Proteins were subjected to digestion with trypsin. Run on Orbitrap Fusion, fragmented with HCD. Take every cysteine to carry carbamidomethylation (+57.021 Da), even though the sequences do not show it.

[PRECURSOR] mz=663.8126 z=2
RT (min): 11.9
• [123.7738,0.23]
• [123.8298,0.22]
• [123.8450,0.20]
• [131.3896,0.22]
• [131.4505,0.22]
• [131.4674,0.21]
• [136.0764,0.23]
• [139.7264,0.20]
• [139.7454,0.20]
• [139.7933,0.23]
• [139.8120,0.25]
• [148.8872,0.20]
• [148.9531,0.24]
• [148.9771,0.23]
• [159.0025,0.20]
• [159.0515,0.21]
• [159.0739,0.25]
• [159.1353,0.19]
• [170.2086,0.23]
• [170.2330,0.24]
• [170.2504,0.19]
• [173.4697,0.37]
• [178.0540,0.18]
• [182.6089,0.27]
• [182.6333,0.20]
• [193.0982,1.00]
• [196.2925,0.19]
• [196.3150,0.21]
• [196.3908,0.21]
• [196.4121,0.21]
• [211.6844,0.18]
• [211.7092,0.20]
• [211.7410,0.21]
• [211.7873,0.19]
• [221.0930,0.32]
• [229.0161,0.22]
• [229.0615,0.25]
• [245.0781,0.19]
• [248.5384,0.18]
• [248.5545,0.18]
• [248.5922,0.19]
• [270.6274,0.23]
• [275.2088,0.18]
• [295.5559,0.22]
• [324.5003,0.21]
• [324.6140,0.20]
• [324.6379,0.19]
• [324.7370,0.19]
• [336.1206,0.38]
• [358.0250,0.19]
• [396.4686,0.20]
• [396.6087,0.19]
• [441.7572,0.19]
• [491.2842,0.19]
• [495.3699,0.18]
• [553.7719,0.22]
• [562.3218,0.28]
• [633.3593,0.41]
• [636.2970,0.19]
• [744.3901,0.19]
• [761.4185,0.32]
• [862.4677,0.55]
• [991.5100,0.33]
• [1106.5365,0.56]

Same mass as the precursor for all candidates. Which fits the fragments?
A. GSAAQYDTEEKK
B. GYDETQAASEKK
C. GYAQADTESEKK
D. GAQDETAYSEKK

Option: B; peptide: GYDETQAASEKK. Matching b and y ions: 1 for A, 11 for B, 5 for C and 2 for D.

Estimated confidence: very strong, 99%
Fragment assignments: y2 at 275.2088 | y4 at 491.2842 | y5 at 562.3218 | y6 at 633.3593 | y7 at 761.4185 | y8 at 862.4677 | y9 at 991.5100 | y10 at 1106.5365 | y10++ at 553.7719 | b2 at 221.0930 | b3 at 336.1206 | y7-NH3 at 744.3901 | a2 at 193.0982 | imm. Y at 136.0764